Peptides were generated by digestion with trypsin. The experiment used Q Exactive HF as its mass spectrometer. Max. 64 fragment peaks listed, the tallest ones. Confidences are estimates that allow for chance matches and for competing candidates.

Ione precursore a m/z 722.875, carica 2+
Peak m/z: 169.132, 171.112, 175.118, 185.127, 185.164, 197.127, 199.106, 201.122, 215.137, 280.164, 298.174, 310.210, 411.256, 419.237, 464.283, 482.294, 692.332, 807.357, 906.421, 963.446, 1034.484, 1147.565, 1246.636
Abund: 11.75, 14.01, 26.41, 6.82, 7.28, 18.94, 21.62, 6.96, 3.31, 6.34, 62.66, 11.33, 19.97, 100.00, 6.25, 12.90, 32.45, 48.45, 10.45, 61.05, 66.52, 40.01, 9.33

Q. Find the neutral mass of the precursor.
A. 1443.735 Da = 2 × (m/z − 1.00728).

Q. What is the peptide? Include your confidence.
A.
1. TPVLAGVN(+0.98)GTDPFR - near certain, 99%

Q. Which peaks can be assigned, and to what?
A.
169.132 int. PV-CO
171.112 a2
175.118 y1
185.127 int. LA
197.127 int. PV
199.106 b2
280.164 b3-H2O
298.174 b3
310.210 int. PVL
411.256 b4
419.237 y3
464.283 b5-H2O
482.294 b5
692.332 y6
807.357 y7
906.421 y8
963.446 y9
1034.484 y10
1147.565 y11
1246.636 y12